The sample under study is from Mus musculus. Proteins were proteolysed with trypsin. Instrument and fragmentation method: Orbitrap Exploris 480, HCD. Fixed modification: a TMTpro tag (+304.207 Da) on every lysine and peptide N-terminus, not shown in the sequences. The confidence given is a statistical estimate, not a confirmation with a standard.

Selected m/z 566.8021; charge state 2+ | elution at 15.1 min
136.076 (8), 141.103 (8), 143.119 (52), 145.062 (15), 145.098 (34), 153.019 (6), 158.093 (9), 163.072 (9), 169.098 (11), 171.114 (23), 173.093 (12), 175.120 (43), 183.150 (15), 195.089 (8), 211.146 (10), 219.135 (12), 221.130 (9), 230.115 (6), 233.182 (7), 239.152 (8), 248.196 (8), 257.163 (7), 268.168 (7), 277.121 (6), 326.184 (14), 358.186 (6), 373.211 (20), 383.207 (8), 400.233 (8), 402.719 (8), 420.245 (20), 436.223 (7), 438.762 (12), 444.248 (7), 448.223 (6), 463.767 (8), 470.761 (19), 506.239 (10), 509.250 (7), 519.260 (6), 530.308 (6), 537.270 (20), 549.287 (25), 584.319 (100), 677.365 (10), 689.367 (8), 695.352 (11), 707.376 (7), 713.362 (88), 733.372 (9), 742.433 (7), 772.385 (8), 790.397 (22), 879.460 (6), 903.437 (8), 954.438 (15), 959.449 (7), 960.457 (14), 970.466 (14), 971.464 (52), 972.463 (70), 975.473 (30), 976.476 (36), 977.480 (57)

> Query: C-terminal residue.
R, that is, arginine.

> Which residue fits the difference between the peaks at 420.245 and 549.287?
The spacing of 129.042 matches glutamate (E), whose residue mass is 129.043.

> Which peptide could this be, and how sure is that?
DEPSGPAR (95%)

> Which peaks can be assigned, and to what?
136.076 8 unknown
141.103 8 unknown
143.119 52 unknown
145.062 15 unknown
145.098 34 unknown
153.019 6 unknown
158.093 9 y1-NH3
163.072 9 unknown
169.098 11 unknown
171.114 23 unknown
173.093 12 unknown
175.120 43 y1
183.150 15 unknown
195.089 8 unknown
211.146 10 unknown
219.135 12 unknown
221.130 9 unknown
230.115 6 unknown
233.182 7 unknown
239.152 8 unknown
248.196 8 unknown
257.163 7 unknown
268.168 7 unknown
277.121 6 unknown
326.184 14 y3-NH3
358.186 6 unknown
373.211 20 unknown
383.207 8 y4-NH3
400.233 8 y4
402.719 8 unknown
420.245 20 b1
436.223 7 unknown
438.762 12 unknown
444.248 7 unknown
448.223 6 unknown
463.767 8 unknown
470.761 19 unknown
506.239 10 unknown
509.250 7 unknown
519.260 6 unknown
530.308 6 unknown
537.270 20 unknown
549.287 25 b2
584.319 100 y6
677.365 10 unknown
689.367 8 unknown
695.352 11 y7-H2O
707.376 7 unknown
713.362 88 y7
733.372 9 b4
742.433 7 unknown
772.385 8 b5-H2O
790.397 22 b5
879.460 6 unknown
903.437 8 unknown
954.438 15 unknown
959.449 7 unknown
960.457 14 unknown
970.466 14 unknown
971.464 52 unknown
972.463 70 unknown
975.473 30 unknown
976.476 36 unknown
977.480 57 unknown